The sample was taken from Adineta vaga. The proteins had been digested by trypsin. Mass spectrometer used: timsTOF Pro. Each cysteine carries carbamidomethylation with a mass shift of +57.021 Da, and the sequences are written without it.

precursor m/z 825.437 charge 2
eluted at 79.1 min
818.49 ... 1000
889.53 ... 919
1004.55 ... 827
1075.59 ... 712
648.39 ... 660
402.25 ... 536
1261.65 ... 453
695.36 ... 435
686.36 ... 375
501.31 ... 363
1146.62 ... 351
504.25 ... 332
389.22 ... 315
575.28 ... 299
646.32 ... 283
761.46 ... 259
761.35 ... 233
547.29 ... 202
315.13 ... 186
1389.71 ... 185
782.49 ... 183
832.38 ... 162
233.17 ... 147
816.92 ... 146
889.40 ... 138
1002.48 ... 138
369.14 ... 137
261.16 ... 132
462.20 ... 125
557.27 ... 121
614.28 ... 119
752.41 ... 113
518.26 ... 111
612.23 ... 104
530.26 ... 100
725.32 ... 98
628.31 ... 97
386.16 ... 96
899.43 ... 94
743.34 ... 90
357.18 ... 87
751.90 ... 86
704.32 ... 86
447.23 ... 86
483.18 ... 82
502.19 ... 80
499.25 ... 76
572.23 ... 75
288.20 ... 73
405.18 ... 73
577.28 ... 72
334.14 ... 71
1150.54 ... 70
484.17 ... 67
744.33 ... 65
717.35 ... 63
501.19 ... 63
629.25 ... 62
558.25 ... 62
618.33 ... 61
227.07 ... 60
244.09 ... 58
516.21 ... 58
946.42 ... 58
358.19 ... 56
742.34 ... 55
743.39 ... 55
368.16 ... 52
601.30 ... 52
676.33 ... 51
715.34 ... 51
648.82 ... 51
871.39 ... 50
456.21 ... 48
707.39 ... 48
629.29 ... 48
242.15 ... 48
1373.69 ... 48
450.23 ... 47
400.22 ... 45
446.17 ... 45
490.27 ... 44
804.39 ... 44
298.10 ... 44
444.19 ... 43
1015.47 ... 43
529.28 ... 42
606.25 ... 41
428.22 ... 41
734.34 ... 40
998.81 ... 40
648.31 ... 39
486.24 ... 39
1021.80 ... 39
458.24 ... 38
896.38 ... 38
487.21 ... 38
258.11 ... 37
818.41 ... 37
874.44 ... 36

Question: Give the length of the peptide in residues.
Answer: Number of residues: 15.

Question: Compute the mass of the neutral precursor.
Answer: Taking the proton mass 1.00728 off the m/z and then multiplying by 2 gives 1648.859 Da.

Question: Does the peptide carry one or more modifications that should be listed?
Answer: Modifications to report: none.

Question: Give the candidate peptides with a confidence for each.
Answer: FLQDAADAGLFVNLR
Match confidence: confident, 99%
Also possible: none in contention

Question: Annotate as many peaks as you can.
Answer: 233.17: a2; 242.15: int. LQ; 244.09: int. QD; 258.11: int. DAA; 261.16: b2; 288.20: y2; 315.13: int. QDA; 357.18: int. LQD; 389.22: b3; 402.25: y3; 428.22: int. LQDA; 486.24: b4-18; 501.31: y4; 504.25: b4; 547.29: a5; 557.27: b5-18; 558.25: b5-17; 575.28: b5; 618.33: a6; 628.31: b6-18; 629.29: b6-17; 646.32: b6; 648.39: y5; 686.36: y13-18^2+; 695.36: y13^2+; 743.34: b7-18; 743.39: y14-17^2+; 744.33: b7-17; 751.90: y14^2+; 752.41: y14^2+ isotope; 761.35: b7; 761.46: y6; 804.39: a8; 816.92: precursor-17^2+; 818.49: y7; 832.38: b8; 871.39: b9-18; 889.40: b9; 889.53: y8; 1002.48: b10; 1004.55: y9; 1075.59: y10; 1146.62: y11; 1261.65: y12; 1389.71: y13